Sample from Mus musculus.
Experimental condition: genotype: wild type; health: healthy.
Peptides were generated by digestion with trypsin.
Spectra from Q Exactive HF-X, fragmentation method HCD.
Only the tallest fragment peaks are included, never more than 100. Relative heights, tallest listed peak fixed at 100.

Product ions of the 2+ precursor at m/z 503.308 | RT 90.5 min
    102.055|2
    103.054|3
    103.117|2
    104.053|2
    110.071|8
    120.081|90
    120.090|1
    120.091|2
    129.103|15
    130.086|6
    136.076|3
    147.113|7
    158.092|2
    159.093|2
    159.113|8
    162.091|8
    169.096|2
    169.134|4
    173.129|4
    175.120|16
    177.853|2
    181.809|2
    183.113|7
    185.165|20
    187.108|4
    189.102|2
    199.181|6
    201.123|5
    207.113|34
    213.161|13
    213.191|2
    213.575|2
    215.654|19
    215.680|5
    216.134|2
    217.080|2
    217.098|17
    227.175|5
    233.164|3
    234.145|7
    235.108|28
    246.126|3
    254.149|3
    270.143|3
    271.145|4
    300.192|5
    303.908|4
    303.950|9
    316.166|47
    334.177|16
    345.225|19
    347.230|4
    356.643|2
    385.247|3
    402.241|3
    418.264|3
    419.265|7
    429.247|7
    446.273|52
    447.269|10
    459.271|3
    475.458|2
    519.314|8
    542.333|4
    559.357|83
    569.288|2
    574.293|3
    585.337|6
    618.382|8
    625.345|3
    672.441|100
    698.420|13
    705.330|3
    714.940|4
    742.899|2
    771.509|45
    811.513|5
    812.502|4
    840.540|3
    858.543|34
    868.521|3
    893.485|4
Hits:
1. FSVLITGLR (99%)
Molecular formula: C47H80N12O12 | Cleavages seen: 7 of 8 | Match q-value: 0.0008 | Protein: Polymeric immunoglobulin receptor (Pigr, O70570) | Organism: Mus musculus | Order not shown by the fragments: G7-L8
Explained peaks: F immonium at 120.08; y1-17 at 158.09; internal-SV-28 at 159.11; internal-SV-18 at 169.10; y1 at 175.12; internal-VL-28 at 185.17; internal-SV at 187.11; internal-LI-28 at 199.18; a2 at 207.11; internal-VL at 213.16; b2-18 at 217.10; internal-LI at 227.18; b2 at 235.11; internal-SVL at 300.19; b3-18 at 316.17; b3 at 334.18; y3 at 345.23; internal-LITG at 385.25; b4-18 at 429.25; y4 at 446.27; b5-18 at 542.33; y5 at 559.36; y6 at 672.44; y7 at 771.51; y8 at 858.54